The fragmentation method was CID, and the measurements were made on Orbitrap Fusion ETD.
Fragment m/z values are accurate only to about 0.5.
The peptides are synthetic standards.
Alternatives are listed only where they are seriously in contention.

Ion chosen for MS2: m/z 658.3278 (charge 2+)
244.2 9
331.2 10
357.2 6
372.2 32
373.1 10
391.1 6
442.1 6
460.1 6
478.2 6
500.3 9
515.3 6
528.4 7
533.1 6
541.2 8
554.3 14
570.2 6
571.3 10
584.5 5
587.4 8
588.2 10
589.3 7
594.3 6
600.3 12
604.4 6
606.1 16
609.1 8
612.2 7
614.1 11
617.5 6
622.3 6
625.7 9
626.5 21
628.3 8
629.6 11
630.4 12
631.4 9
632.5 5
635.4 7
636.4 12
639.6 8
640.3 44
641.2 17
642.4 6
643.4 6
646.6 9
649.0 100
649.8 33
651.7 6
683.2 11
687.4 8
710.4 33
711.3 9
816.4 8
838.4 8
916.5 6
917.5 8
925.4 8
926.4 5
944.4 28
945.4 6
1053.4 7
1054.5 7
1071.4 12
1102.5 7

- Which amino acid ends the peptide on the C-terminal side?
  K = lysine.

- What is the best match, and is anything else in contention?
  SSSESQPLQPQK
Confidence in the match: near certain, 99%

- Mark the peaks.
  649.0,precursor-H2O++
710.4,y6
372.2,y3
944.4,b9
606.1,b6
588.2,b6-H2O
571.3,y10++
244.2,b3-H2O
711.3,y6 13C
500.3,y4
925.4,y8
838.4,y7
816.4,b8
1054.5,y9
460.1,b5-H2O
916.5,a9
478.2,b5
945.4,b9 13C
391.1,b4

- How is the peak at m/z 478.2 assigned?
  mz=478.2; ion=b5; description=the first 5 residues (SSSES), charge 1+

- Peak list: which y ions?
  y3, y4, y6, y7, y8, y9 and y10.

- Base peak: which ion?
  The ion observed at m/z 649.0 is precursor-H2O++. It represents the whole peptide after loss of water.